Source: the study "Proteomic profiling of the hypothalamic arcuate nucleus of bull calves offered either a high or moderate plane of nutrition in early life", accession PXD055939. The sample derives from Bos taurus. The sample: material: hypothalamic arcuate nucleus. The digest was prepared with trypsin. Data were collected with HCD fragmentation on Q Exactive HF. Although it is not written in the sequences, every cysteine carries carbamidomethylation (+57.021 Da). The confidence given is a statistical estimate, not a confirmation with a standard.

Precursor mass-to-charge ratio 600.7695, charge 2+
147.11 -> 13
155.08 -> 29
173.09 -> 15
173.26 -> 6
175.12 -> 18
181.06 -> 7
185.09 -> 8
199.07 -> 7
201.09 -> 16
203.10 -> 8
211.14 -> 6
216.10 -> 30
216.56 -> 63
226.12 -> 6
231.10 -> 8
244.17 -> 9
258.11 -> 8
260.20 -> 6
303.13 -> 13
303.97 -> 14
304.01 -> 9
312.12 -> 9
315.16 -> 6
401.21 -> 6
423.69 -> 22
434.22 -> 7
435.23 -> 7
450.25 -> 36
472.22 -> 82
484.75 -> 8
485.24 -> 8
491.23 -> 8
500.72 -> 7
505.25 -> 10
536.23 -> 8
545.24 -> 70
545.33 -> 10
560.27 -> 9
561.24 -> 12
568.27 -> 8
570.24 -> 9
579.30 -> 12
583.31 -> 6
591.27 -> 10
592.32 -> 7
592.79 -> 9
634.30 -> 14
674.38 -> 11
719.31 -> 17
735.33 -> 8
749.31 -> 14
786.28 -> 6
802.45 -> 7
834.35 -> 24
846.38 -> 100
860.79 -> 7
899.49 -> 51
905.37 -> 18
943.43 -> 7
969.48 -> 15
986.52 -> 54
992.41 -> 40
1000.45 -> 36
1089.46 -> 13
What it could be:
1. AEGPPDEAVCR 0.99
PTMs: only the fixed ones | Chemical formula: C48H77N15O19S | Mass error: +0.3 ppm | Cleavages seen: 7 of 10 | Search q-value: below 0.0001 | Protein match: Tubulin-specific chaperone D (TBCD, Q28205) | Position in protein: 840-850 | Species: Bos taurus | Residues whose order the peaks leave open: A1-E2, P5-D6, V9-C10
Peak assignments: y1 175.12, y3 434.22, y4 505.25, y5 634.30, y7 846.38, y7++ 423.69, y8 943.43, y8++ 472.22, y9 1000.45, b2 201.09, b3 258.11, a2 173.09